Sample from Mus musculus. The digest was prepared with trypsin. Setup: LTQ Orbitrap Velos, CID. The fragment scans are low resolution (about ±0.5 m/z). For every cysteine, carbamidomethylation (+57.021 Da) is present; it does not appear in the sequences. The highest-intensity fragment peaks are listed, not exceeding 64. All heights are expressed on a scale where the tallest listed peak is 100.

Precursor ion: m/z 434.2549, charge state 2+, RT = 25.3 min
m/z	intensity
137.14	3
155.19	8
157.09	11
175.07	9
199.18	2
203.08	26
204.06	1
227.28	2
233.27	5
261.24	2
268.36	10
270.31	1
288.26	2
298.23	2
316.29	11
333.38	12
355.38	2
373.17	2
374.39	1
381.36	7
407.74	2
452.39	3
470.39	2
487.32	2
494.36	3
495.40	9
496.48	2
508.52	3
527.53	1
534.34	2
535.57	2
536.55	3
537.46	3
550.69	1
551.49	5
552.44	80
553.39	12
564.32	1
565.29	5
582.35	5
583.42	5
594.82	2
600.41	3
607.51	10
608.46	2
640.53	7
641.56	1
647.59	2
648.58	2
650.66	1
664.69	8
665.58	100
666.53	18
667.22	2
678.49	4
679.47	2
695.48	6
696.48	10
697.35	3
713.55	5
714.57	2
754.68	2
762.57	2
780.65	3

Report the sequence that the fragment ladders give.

Precursor record: m/z 434.2549 | charge 2+ | neutral mass 866.495 Da.

Stepping through the y ions from the C-terminus, beginning from water plus a proton (19.018):
y ion 155.19: +136.17 = residues left unassigned
y ion 268.36: +113.17 = L/I
y ion 381.36: +113.00 = L/I
y ion 495.40: +114.04 = N
y ion 552.44: +57.04 = G
y ion 665.58: +113.14 = L/I
y ion 780.65: +115.07 = D
Remaining mass between the last y ion and MH+: 86.85 = S

b series, N-terminal residue first, counted from a proton (1.007):
b2 203.08: +202.07 = a gap that could be A + M, or D + S, or T + T
b3 316.29: +113.21 = L/I
b4 373.17: +56.88 = G
b5 487.32: +114.15 = N
b6 600.41: +113.09 = L/I
b7 713.55: +113.14 = L/I
Difference between MH+ less water and the last b ion: 135.94 = residues left unassigned

That gives SDLGNLL<136.17>; these steps do not settle the rest. Read L as L or I.

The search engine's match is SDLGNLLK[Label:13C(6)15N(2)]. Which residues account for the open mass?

136.17 = K[Label:13C(6)15N(2)] (calculated 136.109)
Its calculated mass is 866.495 Da, and the precursor gives 866.495.

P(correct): 0.99
Peak labels:
665.58: y6
552.44: y5
203.08: b2
666.53: y6 iso1
333.38: y6++
553.39: y5 iso1
316.29: b3
696.48: b7-NH3
268.36: y2
495.40: y4
175.07: a2
155.19: y1
381.36: y3
695.48: b7-H2O
583.42: b6-NH3
582.35: b6-H2O
713.55: b7
137.14: y1-H2O
600.41: b6
780.65: y7
697.35: b7-NH3 iso1
355.38: b4-H2O
373.17: b4
288.26: a3
487.32: b5
714.57: b7 iso1
496.48: y4 iso1